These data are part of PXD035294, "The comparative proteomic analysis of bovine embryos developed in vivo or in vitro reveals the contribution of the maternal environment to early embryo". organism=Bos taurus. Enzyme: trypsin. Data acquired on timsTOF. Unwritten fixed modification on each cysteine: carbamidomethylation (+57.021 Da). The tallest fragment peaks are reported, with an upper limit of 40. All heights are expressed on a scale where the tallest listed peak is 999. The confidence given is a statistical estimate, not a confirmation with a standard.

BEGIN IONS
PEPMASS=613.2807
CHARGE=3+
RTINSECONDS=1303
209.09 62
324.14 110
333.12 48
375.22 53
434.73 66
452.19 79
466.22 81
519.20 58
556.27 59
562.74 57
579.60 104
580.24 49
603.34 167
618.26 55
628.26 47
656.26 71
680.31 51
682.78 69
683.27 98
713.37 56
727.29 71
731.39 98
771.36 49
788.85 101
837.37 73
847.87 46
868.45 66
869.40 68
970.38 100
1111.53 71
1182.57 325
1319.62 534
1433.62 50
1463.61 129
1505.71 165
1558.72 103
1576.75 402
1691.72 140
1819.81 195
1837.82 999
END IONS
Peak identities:
- 375.22: y3 +LDK
- 603.34: y5 +EV
- 731.39: y6 +Q
- 868.45: y7 +H
- 434.73: y7 2+
- 1111.53: y10 +GAD
- 556.27: y10 2+
- 1182.57: y11 +A
- 1319.62: y12 +H
- 1505.71: y13 +W
- 1576.75: y14 +A
- 579.60: y15 3+ +C
- 333.12: b3 +TCA
- 519.20: b4 +W
- 656.26: b5 +H
- 727.29: b6 +A
- 970.38: b9 +GAD
- 618.26: b11 2+ +HQ
- 682.78: b12 2+ +E
- 1463.61: b13 +V
- 788.85: b14 2+ +L
- 1691.72: b15 +D
- 1558.72: y14-H2O
- 628.26: a5
- 1837.82: precursor
- 324.14: int(WH)
- 452.19: int(ADHQ)
- 466.22: int(AWHA)
- 683.27: b12 2+ isotope
Best match: TCAWHAGADHQEVLDK
ID confidence: almost certain
PTMs: only the fixed ones
Elemental formula: C78H116N24O26S
Calculated monoisotopic mass: 1836.8213 Da
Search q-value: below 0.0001
Protein match: NACHT, LRR and PYD domains-containing protein 5 (NLRP5, Q647I9)
Organism: Bos taurus
Residues the ladder does not order: G7-D9